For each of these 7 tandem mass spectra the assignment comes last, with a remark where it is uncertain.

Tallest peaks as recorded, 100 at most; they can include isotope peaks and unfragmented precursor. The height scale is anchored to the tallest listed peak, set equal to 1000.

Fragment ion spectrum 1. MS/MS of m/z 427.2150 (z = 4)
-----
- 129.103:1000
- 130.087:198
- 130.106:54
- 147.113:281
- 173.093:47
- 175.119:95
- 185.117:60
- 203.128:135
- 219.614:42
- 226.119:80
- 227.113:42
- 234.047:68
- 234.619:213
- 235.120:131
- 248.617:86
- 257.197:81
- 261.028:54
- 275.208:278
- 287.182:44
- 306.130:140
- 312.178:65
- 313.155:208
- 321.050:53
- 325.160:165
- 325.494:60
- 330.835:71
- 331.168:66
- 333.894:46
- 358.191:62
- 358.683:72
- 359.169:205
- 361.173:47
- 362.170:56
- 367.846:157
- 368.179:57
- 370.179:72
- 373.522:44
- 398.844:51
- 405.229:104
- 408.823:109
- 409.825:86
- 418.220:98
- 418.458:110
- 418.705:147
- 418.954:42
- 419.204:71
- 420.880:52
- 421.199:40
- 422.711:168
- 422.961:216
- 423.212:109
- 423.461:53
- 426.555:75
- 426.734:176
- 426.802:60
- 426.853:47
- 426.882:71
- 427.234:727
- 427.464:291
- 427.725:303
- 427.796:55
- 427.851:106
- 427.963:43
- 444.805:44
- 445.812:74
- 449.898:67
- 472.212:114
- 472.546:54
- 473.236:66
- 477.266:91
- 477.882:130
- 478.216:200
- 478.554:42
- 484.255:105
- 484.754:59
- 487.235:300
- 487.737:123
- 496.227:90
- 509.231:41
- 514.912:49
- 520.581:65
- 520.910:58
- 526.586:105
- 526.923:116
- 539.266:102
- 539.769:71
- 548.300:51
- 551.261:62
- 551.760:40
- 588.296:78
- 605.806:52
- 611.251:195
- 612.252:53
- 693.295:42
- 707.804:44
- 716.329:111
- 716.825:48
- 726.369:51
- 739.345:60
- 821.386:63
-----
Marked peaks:
ion	m/z
y1	147.113
y2	275.208
y4	477.266
y8++	484.255
y9++	548.300
y10++	605.806
y11+++	449.898
b3	359.169
b4	496.227
b4++	248.617
b5	611.251
b5++	306.130
b6	739.345
b6++	370.179
b7++	418.705
b8++	487.235
b8+++	325.160
b9++	551.261
b9+++	367.846
b12++	716.329
b12+++	477.882
b13+++	520.581
y1-H2O	129.103
y1-NH3	130.087
y2-H2O	257.197
y5-NH3	588.296
y6-H2O++	358.191
y6-NH3++	358.683
b2-NH3	227.113
b4-H2O	478.216
b6-H2O++	361.173
b12-NH3++	707.804
prec-H2O++++	422.711
prec-NH3++++	422.961
int(PH)	235.120
int(PHQQSD)	693.295
y1-H2O iso1	130.106
b8+++ iso1	325.494
b9+++ iso1	368.179
b7++ iso1	419.204
prec-NH3++++ iso1	423.212
prec-NH3++++ iso2	423.461
y8++ iso1	484.754
b8++ iso1	487.737
b9++ iso1	551.760
b5 iso1	612.252
b12++ iso1	716.825
ID: SRDHDKPHQQSDKK (0.99)
Formula: C69H112N26O25 | Mass error: +1.0 ppm | Backbone bonds with an ion: 10 of 13 | Protein's organism: Homo sapiens

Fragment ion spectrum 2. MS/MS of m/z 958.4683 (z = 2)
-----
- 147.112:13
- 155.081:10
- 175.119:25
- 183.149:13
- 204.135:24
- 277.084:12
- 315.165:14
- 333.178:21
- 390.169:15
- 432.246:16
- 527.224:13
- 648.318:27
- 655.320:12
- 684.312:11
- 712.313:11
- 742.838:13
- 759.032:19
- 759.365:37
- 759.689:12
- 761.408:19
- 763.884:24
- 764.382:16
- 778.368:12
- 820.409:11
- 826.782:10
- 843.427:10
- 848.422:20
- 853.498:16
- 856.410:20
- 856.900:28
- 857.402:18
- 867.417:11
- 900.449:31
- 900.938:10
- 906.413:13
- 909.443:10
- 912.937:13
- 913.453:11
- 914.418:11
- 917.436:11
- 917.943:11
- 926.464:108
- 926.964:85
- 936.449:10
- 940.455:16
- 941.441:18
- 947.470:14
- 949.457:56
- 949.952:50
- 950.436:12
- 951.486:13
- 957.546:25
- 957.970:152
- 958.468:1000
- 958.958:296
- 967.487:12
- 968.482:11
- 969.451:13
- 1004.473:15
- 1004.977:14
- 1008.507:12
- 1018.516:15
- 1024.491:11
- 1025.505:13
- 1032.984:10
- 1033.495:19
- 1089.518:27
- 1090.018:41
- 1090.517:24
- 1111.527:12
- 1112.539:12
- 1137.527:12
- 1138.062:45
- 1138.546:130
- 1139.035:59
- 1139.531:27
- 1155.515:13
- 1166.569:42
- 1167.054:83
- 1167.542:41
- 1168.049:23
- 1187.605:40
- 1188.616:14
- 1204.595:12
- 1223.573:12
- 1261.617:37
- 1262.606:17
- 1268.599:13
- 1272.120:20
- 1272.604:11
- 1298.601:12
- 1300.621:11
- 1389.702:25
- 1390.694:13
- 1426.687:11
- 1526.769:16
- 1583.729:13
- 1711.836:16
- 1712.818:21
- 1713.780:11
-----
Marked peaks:
ion	m/z
y1	147.112
y2	204.135
y3	333.178
y4	432.246
y6	648.318
y7	761.408
y8	947.470
y9	1018.516
y11	1261.617
y12	1389.702
y13	1526.769
y13++	763.884
y14++	820.409
b2	277.084
b3	390.169
b4	527.224
b5	655.320
b8	969.451
b9	1155.515
b10	1268.599
b12++	742.838
b13	1583.729
b14	1712.818
b14++	856.900
y3-H2O	315.165
b9-H2O	1137.527
prec-CH4SO++	926.464
prec-H2O++	949.457
prec++	958.468
y13++ iso1	764.382
b14++ iso1	857.402
prec-CH4SO++ iso1	926.964
prec-H2O++ iso1	949.952
y12 iso1	1390.694
ID: M(+15.99)EIHKNEAWLSEVEGK (0.99)
Formula: C83H130N22O28S | Mass error: +3.9 ppm | Backbone bonds with an ion: 12 of 15 | Protein's organism: Homo sapiens

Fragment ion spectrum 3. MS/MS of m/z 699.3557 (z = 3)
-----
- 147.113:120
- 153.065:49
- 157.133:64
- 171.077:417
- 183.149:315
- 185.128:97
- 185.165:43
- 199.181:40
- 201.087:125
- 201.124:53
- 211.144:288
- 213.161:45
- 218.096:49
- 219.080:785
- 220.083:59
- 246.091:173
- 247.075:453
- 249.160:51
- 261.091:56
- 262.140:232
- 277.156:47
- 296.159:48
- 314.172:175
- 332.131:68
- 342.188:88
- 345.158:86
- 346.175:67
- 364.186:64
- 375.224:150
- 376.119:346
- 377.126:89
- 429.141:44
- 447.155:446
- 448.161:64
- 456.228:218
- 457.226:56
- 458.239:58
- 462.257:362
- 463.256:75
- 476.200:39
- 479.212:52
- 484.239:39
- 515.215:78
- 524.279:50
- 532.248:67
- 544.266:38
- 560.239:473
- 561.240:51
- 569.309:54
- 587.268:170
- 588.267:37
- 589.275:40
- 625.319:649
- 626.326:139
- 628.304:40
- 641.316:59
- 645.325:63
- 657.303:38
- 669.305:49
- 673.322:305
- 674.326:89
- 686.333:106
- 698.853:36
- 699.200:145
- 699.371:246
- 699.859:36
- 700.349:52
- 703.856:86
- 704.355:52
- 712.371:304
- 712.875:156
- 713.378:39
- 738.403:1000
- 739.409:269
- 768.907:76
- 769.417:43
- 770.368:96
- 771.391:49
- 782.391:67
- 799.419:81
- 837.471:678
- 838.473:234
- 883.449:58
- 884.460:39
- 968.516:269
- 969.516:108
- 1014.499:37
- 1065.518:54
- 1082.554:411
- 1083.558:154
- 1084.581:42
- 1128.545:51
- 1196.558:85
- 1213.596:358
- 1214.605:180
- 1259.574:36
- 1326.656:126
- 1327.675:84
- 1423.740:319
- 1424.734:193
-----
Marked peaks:
ion	m/z
y1	147.113
y2	262.140
y3	375.224
y4	462.257
y5	625.319
y6	738.403
y7	837.471
y8	968.516
y9	1082.554
y10	1213.596
y12	1423.740
y12++	712.371
y13++	768.907
b2	247.075
b3	376.119
b4	447.155
b5	560.239
b6	673.322
b7	770.368
b9	1014.499
b10	1128.545
b11	1259.574
y12-NH3++	703.856
b4-H2O	429.141
a2	219.080
a5	532.248
a6	645.325
int(AL-CO)	157.133
int(LP-CO)	183.149
int(AL)	185.128
int(VI-CO)	185.165
int(EA)	201.087
int(SI)	201.124
int(LP)	211.144
int(VI)	213.161
int(MN-CO)	218.096
int(MN)	246.091
int(IY-CO)	249.160
int(ME)	261.091
int(IY)	277.156
int(EAL-H2O)	296.159
int(EAL)	314.172
int(PLM)	342.188
int(NMV)	345.158
int(IYS-H2O)	346.175
int(IYS)	364.186
int(PLMN)	456.228
int(VIYS)	463.256
int(MNMV)	476.200
int(YSID)	479.212
int(PLMNM)	587.268
int(PLMNMV)	686.333
a2 iso1	220.083
b3 iso1	377.126
b4 iso1	448.161
b5 iso1	561.240
int(PLMNM) iso1	588.267
y5 iso1	626.326
b6 iso1	674.326
y12-NH3++ iso1	704.355
y12++ iso1	712.875
y12++ iso2	713.378
y6 iso1	739.409
y7 iso1	838.473
y8 iso1	969.516
y9 iso1	1083.558
y10 iso1	1214.605
y12 iso1	1424.734
ID: DMEALLPLMNMVIYSIDK (0.99)
Formula: C93H154N20O28S3 | Mass error: +2.3 ppm | Backbone bonds with an ion: 16 of 17 | Protein's organism: Homo sapiens

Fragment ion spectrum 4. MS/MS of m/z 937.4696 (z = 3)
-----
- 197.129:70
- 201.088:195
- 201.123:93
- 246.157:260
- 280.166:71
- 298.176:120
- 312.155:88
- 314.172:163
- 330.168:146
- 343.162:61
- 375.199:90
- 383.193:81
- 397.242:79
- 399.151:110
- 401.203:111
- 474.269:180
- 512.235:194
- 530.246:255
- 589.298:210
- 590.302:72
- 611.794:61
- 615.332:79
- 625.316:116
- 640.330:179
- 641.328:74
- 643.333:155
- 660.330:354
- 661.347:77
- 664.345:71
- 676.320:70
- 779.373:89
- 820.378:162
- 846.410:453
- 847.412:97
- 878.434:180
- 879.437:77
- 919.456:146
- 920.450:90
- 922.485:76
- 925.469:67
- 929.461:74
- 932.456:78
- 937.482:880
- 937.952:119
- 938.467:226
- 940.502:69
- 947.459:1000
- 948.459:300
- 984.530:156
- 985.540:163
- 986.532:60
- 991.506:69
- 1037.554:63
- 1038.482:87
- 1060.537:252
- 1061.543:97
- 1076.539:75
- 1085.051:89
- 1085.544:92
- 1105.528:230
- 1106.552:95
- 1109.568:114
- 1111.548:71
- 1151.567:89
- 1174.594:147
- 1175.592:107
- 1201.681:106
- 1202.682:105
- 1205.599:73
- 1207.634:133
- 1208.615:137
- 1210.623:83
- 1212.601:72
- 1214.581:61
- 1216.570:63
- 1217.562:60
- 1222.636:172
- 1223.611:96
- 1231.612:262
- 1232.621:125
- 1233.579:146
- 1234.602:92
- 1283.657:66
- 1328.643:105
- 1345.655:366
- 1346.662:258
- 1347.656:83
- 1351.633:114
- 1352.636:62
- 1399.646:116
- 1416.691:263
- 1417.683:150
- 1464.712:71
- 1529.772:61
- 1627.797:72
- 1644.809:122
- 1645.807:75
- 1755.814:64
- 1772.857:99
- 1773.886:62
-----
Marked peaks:
ion	m/z
y2	246.157
y7	820.378
y8	919.456
y9	1105.528
y10	1233.579
y20++	1212.601
b9	1038.482
b10	1151.567
b11++	611.794
b12	1351.633
b12++	676.320
b13	1464.712
y10-NH3	1216.570
y11-H2O	1328.643
y15-NH3++	878.434
b12 iso1	1352.636
ID: ESVAHWEAQIAEIIQWVSDEKDAR (0.99)
Formula: C124H188N34O41 | Mass error: +7.1 ppm | Backbone bonds with an ion: 11 of 23 | Protein's organism: Homo sapiens

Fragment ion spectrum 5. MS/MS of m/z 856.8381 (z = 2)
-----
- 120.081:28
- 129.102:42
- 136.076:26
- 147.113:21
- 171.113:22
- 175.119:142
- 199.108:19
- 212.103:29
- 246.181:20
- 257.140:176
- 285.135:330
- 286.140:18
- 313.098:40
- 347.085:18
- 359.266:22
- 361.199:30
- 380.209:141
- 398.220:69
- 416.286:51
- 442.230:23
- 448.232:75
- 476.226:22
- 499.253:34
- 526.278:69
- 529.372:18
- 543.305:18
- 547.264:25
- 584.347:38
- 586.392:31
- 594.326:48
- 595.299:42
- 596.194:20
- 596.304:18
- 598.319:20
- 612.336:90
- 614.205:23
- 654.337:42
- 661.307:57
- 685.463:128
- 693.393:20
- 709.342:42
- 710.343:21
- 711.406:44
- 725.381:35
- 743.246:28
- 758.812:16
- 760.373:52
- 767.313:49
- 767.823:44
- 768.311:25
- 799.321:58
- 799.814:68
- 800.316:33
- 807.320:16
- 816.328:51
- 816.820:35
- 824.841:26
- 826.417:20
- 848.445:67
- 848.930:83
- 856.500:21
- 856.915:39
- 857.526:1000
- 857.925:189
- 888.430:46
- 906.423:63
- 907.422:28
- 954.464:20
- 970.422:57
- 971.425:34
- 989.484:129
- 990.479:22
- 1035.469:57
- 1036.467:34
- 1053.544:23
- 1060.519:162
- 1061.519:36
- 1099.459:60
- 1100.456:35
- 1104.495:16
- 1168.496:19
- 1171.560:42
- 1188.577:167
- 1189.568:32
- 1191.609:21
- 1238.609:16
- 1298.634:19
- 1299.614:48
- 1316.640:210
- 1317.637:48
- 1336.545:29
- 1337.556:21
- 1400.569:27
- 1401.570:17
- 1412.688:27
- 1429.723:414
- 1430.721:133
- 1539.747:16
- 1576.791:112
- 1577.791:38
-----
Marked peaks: nothing assigned
ID: unidentified

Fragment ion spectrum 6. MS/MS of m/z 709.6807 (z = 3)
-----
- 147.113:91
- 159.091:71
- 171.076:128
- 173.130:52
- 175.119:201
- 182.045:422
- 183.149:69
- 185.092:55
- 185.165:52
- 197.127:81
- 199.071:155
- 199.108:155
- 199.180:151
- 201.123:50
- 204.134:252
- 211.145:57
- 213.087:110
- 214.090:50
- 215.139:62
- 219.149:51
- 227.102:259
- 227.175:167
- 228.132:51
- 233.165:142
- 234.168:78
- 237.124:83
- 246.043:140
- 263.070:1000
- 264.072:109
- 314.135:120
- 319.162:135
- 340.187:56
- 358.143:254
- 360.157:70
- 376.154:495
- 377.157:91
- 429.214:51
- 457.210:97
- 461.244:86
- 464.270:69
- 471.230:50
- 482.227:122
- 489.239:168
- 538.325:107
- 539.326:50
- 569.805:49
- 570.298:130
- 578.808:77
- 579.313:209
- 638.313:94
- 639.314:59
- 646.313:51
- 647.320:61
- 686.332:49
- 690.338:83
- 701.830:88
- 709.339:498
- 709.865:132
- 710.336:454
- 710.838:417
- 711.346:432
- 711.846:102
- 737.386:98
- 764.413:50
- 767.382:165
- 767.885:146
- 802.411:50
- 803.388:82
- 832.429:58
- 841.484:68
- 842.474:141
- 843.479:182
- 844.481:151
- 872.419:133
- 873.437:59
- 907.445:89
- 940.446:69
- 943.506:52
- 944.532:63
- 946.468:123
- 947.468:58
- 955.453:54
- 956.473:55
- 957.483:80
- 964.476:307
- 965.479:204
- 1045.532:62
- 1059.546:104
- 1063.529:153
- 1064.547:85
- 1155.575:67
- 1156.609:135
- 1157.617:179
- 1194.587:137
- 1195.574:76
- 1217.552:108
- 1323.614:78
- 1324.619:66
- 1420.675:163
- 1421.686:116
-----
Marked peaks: nothing assigned
ID: unidentified

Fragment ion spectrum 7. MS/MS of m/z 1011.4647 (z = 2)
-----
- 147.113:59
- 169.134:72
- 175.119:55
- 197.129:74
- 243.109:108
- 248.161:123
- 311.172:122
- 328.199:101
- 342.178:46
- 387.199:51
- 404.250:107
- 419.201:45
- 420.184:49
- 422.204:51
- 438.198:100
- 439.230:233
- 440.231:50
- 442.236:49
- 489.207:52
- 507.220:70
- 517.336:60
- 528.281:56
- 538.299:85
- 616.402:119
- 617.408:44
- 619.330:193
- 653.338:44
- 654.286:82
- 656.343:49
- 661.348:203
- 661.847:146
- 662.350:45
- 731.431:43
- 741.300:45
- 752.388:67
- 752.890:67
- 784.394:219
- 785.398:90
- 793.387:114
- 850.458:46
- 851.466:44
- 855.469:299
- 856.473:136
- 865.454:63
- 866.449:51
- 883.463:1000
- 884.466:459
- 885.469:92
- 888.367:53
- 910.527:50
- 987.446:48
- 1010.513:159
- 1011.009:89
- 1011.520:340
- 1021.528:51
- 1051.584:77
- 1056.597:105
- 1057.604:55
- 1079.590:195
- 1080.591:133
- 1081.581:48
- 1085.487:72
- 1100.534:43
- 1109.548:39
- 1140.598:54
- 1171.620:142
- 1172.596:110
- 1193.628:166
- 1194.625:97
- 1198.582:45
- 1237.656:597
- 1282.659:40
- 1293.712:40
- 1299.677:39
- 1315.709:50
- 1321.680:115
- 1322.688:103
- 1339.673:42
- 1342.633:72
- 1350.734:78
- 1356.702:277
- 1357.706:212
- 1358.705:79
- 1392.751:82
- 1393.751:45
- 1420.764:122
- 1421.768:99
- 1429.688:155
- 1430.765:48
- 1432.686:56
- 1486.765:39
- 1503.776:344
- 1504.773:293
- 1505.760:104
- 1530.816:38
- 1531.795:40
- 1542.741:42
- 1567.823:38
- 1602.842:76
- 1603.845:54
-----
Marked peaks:
ion	m/z
y1	147.113
y7	793.387
y9	1085.487
y10	1198.582
y12	1432.686
ID: ENQAFSFLYEPNSQGYK (0.75)

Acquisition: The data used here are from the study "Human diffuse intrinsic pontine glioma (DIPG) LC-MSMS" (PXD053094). The sample comes from Homo sapiens. Conditions of this sample: material: anti-Flag immunoprecipitate from whole-cell lysate; extract: Flag affinity pull-down, SDS-PAGE gel bands. Digestion protease: trypsin. Mass spectrometer: Q Exactive HF. Fragmentation method: HCD.